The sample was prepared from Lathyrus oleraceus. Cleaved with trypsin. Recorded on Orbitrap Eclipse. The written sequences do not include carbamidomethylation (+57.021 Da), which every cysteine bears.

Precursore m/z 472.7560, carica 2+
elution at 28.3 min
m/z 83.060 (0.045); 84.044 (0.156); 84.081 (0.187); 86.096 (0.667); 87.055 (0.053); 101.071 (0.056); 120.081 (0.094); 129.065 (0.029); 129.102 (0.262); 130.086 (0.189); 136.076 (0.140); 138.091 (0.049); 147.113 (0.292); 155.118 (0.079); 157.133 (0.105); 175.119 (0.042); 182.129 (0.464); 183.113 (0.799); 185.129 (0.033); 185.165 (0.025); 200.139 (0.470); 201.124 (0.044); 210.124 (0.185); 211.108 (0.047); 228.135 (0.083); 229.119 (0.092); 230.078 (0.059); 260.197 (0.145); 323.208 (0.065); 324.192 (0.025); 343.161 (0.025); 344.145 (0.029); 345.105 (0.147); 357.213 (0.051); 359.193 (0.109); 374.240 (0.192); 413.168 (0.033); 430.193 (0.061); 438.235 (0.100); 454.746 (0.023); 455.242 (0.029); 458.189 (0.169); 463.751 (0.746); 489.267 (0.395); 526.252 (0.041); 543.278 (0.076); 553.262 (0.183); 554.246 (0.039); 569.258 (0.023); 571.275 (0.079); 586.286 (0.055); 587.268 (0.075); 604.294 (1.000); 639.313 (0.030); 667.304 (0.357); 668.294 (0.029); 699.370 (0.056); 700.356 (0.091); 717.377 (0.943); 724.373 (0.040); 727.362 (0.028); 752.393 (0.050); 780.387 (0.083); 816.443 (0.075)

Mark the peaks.
147.113 y(1) +K | 260.197 y(2) +L | 374.240 y(3) +N | 489.267 y(4) +D | 604.294 y(5) +D | 717.377 y(6) +L | 359.193 y(6)++ | 816.443 y(7) +V | 228.135 b(2) +QV | 571.275 b(5) +LDD | 129.102 y(1)-H2O | 130.086 y(1)-NH3 | 357.213 y(3)-NH3 | 586.286 y(5)-H2O | 587.268 y(5)-NH3 | 699.370 y(6)-H2O | 700.356 y(6)-NH3 | 210.124 b(2)-H2O | 211.108 b(2)-NH3 | 323.208 b(3)-H2O | 324.192 b(3)-NH3 | 438.235 b(4)-H2O | 553.262 b(5)-H2O | 554.246 b(5)-NH3 | 667.304 b(6)-H2O | 668.294 b(6)-NH3 | 780.387 b(7)-H2O | 101.071 a(1) | 200.139 a(2) | 543.278 a(5) | 463.751 precursor-H2O++ | 201.124 internal LD-CO | 229.119 internal LD | 230.078 internal DN | 343.161 internal DNL | 344.145 internal LDD | 345.105 internal DDN | 458.189 internal LDDN | 84.044 imm Q-NH3 | 84.081 imm K-NH3 | 86.096 imm L/I | 87.055 imm N

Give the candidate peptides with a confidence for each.
* QVLDDNLK (prob. 99%)

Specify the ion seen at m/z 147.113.
The ion at m/z 147.113 is y(1), corresponding to the last residue (K), charge 1+.

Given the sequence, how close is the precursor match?
Against the calculated m/z of 472.7560, the error is 0.0 ppm.